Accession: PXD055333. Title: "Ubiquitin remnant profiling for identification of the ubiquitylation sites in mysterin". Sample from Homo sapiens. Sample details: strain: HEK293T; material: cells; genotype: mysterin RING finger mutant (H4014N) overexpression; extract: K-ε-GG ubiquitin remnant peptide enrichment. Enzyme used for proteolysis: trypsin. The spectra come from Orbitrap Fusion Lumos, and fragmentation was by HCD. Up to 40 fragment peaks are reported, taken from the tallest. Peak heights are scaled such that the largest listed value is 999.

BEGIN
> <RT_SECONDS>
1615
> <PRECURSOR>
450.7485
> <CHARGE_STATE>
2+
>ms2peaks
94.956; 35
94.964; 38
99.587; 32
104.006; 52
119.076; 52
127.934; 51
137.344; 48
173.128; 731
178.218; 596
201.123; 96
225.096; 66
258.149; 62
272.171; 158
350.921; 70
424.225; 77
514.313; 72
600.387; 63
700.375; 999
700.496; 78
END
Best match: SLGEK[GG]PR - 98%
Mods: a diglycine remnant of ubiquitin on K5
Formula: C37H65N13O13
Precursor mass error: -0.0 ppm
Matched intensity: 63%
Bond coverage: 4 of 6
Source protein: Myb-binding protein 1A (MYBBP1A, Q9BQG0)
Location: 627-633
Species: Homo sapiens
Order not fixed by the main ion series: S1-L2, P6-R7
Peak assignments:
173.13: a2
201.12: b2
258.15: b3
272.17: y2
514.31: y3
700.38: y5